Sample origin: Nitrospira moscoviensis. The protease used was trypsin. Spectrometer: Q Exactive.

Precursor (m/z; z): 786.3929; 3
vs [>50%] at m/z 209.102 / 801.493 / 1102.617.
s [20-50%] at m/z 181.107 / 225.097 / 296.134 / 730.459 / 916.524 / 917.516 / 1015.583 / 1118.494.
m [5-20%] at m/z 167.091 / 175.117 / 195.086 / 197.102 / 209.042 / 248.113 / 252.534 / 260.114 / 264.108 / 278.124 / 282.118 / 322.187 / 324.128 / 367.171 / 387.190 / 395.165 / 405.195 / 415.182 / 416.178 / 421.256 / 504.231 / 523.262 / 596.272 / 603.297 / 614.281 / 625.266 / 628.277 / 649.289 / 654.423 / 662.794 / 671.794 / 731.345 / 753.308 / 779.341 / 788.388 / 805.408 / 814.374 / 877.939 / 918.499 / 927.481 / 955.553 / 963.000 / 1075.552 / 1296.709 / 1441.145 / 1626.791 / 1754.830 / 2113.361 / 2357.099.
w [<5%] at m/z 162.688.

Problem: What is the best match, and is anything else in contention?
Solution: HASHAVGAGSADGHSVDAPVLVRF
How sure: high, 99%
Other possibilities: none

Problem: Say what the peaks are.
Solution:
b2: 209.102
y7: 801.493
y10: 1102.617
y6: 730.459
y8: 916.524
b3: 296.134
a2: 181.107
y9: 1015.583
internal SH: 225.097
b13: 1118.494
b6: 603.297
y18 2+: 877.939
b15-H2O 2+: 662.794
b3-H2O: 278.124
y19 2+: 927.481
b5: 504.231
b15 2+: 671.794
y3: 421.256
internal GH: 195.086
internal GHS: 282.118
b18 2+: 814.374
y20 2+: 963.000
b14 2+: 628.277
internal GH-CO: 167.091
y12: 1296.709
y16-NH3 2+: 805.408
internal ASHA: 367.171
b8: 731.345
y2: 322.187
b4-H2O: 415.182
b9: 788.388
internal SH-CO: 197.102
internal GHS-H2O: 264.108

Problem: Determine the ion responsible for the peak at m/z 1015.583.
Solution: The peak at m/z 1015.583 belongs to y9, i.e. the last 9 residues (VDAPVLVRF), charge 1+.

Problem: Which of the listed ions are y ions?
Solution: y2, y3, y6, y7, y8, y9, y10, y12, y18, y19 and y20.